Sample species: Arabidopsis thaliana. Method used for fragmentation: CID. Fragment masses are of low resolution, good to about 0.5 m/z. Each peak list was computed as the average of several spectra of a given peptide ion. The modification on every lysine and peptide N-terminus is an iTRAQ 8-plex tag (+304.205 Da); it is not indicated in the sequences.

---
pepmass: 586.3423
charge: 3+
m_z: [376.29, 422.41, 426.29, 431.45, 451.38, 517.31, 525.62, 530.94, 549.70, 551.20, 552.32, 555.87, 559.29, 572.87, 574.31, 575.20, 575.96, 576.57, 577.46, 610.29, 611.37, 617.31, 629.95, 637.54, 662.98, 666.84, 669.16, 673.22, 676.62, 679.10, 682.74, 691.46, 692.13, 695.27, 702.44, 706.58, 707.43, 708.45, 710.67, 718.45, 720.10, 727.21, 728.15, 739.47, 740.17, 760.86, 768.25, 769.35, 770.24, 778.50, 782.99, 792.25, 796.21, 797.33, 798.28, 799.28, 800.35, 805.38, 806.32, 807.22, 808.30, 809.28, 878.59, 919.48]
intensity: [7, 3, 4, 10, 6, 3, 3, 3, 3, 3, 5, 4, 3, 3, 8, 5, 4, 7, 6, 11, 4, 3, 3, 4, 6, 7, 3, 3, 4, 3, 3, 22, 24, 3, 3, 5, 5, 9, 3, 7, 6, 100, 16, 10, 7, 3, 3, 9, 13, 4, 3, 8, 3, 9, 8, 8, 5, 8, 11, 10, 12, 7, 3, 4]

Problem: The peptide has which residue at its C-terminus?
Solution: Arginine, i.e. R.

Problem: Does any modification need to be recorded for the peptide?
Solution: No, none to report.

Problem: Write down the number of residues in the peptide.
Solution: 15 amino acid residues.

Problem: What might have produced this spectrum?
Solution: AGFGALGIRPSPPGR - 0.99

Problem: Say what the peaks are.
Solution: 376.29 b1, 426.29 y4, 574.31 b9++, 610.29 y6, 611.37 y6 M+1, 691.46 y14++, 708.45 b5, 878.59 b7